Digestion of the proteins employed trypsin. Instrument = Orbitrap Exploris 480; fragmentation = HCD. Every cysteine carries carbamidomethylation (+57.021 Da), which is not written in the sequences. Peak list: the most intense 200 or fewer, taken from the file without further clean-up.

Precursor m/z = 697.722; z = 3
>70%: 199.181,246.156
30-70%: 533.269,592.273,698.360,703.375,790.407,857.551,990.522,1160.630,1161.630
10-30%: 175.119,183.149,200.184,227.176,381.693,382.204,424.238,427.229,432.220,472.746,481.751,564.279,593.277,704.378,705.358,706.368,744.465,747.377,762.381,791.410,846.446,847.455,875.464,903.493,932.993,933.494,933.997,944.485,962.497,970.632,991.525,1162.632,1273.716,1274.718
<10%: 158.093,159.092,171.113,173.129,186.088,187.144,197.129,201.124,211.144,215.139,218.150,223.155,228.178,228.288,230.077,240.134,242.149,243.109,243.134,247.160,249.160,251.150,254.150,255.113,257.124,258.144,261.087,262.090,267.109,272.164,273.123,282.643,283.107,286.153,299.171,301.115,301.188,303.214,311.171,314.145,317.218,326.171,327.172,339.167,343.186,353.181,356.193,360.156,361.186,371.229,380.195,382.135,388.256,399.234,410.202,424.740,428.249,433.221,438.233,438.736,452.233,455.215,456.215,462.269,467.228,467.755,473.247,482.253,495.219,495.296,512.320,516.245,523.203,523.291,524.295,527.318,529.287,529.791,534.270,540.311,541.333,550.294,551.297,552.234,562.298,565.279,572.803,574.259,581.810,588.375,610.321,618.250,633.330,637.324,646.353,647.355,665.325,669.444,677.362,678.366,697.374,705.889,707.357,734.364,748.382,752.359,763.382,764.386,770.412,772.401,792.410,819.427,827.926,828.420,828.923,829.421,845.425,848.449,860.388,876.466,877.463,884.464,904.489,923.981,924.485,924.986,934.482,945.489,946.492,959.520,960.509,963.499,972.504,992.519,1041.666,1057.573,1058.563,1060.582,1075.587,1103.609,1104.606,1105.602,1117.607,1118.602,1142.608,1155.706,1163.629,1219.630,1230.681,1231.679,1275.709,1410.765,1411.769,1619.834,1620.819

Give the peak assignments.
m/z 158.09: y1-NH3+
m/z 171.11: internal IG
m/z 173.13: internal IS-CO
m/z 175.12: y1+
m/z 183.15: internal IP-CO
m/z 187.14: internal LT-CO
m/z 197.13: internal LT-H2O
m/z 199.18: a2+
m/z 200.18: a2+ isotope
m/z 201.12: internal IS
m/z 211.14: internal IP
m/z 215.14: internal LT
m/z 223.16: internal HI-CO
m/z 227.18: b2+
m/z 228.18: b2+ isotope
m/z 240.13: internal GIS-H2O
m/z 246.16: y2+
m/z 247.16: y2+ isotope
m/z 251.15: internal HI
m/z 254.15: internal GLT-H2O
m/z 258.14: internal GIS
m/z 267.11: internal EH
m/z 272.16: internal GLT
m/z 326.17: internal PID
m/z 327.17: internal PID isotope
m/z 343.19: y7-H2O++
m/z 361.19: y3+
m/z 371.23: internal IGIS
m/z 380.20: internal EHI
m/z 382.14: internal DEH
m/z 432.22: y4+
m/z 433.22: y4+ isotope
m/z 455.22: internal PIDE
m/z 456.22: internal PIDE isotope
m/z 495.22: internal IDEH
m/z 516.25: y5-NH3+
m/z 533.27: y5+
m/z 534.27: y5+ isotope
m/z 592.27: internal PIDEH
m/z 593.28: internal PIDEH isotope
m/z 646.35: y6+
m/z 647.36: y6+ isotope
m/z 703.38: y7+
m/z 704.38: y7+ isotope
m/z 705.36: internal PIDEHI
m/z 705.89: y14++
m/z 706.37: internal PIDEHI isotope
m/z 770.41: y15++
m/z 772.40: y8-H2O+
m/z 790.41: y8+
m/z 791.41: y8+ isotope
m/z 792.41: y8+ 2nd isotope
m/z 827.93: y16++
m/z 828.42: y16++ isotope
m/z 828.92: y16++ 2nd isotope
m/z 829.42: y16++ 3rd isotope
m/z 875.46: y17-H2O++
m/z 884.46: y17++
m/z 903.49: y9+
m/z 904.49: y9+ isotope
m/z 923.98: y18-H2O++
m/z 924.49: y18-NH3++
m/z 924.99: y18-NH3++ isotope
m/z 932.99: y18++
m/z 933.49: y18++ isotope
m/z 934.00: y18++ 2nd isotope
m/z 990.52: y10+
m/z 991.53: y10+ isotope
m/z 1103.61: y11+
m/z 1104.61: y11+ isotope
m/z 1105.60: y11+ 2nd isotope
m/z 1160.63: y12+
m/z 1161.63: y12+ isotope
m/z 1162.63: y12+ 2nd isotope
m/z 1163.63: y12+ 3rd isotope
m/z 1273.72: y13+
m/z 1274.72: y13+ isotope
m/z 1410.77: y14+
m/z 1411.77: y14+ isotope

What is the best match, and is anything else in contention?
{"IIPIDEHIGISISGLTADAR": "firm, 99%"}

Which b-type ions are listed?
b2.